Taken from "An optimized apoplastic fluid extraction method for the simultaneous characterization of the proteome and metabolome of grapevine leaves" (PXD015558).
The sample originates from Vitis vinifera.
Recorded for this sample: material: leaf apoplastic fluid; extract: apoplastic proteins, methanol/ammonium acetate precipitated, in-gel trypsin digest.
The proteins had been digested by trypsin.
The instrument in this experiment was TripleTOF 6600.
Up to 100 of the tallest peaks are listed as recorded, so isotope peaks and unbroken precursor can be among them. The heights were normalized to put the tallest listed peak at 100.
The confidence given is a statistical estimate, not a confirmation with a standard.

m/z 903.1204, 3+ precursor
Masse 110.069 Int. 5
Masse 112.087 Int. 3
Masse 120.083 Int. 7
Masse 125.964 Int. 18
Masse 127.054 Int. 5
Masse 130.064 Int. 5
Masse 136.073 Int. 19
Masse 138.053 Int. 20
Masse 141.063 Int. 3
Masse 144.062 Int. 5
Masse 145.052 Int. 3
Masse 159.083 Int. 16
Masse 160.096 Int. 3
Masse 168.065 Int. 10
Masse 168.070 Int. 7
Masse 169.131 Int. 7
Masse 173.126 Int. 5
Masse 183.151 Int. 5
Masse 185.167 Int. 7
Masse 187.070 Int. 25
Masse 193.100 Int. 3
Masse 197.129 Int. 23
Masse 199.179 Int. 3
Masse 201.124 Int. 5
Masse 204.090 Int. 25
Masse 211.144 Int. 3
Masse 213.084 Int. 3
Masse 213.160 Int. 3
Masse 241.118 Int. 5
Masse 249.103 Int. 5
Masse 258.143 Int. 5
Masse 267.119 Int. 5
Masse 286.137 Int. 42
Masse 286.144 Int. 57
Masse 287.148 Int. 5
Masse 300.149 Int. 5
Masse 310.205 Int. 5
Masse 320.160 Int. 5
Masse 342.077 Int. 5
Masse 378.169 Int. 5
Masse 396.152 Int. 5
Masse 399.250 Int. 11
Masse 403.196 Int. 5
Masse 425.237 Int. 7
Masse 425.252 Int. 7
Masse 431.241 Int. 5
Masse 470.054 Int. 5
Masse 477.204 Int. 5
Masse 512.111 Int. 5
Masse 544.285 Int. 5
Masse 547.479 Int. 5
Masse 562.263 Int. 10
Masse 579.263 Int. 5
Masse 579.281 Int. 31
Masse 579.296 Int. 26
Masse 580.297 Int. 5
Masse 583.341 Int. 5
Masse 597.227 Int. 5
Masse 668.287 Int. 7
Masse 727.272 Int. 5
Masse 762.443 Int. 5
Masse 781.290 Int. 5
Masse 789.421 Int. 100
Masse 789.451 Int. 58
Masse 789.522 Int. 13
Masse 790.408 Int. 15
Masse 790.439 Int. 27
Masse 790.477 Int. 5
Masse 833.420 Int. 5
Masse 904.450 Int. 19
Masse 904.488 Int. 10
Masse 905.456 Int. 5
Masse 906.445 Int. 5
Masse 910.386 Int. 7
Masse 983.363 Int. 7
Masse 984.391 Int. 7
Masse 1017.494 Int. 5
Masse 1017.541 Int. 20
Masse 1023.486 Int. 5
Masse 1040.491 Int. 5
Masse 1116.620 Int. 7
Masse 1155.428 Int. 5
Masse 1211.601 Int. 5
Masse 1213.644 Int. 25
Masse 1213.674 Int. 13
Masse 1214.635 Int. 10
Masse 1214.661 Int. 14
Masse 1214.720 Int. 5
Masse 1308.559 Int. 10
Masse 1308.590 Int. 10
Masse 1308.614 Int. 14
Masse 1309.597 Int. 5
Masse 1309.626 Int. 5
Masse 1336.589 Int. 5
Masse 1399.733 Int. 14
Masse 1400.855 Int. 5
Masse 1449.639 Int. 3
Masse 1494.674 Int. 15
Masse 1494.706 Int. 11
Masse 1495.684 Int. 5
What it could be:
1. DAVLLASQDEHEWPVIDPLPSYGR | strong
Chemical formula: C122H183N31O39
Matched intensity: 38%
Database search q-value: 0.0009
Protein match: Polygalacturonase (VitviT2T_001699, A0ABY9BGC7)
Neutral mass: 2706.339 Da
Residues the ladder does not order: D1-A2, L4-A6, S7-E10, H11-E12, P14-V15, I16-D17, P18-L19, P20-R24
Fragment assignments:
| m/z | ion |
|---|---|
| 110.069 | imm. H |
| 112.087 | imm. R-NH3 |
| 136.073 | imm. Y |
| 187.070 | b2 |
| 258.143 | a3 |
| 286.137 | b3 |
| 310.205 | PVI internal |
| 378.169 | y3-NH3 |
| 396.152 | EHE internal |
| 425.237 | PVID internal |
| 562.263 | y5-NH3 |
| 579.281 | y5 |
| 583.341 | b6 |
| 789.421 | y7 |
| 833.420 | y14²⁺ |
| 1017.541 | y9 |
| 1211.601 | y21²⁺ |
| 1213.644 | y11 |
| 1214.635 | y11 M+1 |
| 1214.661 | y11 M+1 |
| 1308.614 | b12 |
| 1309.597 | b12 M+1 |
| 1309.626 | b12 M+1 |
| 1399.733 | y12 |
| 1494.674 | b13 |
| 1495.684 | b13 M+1 |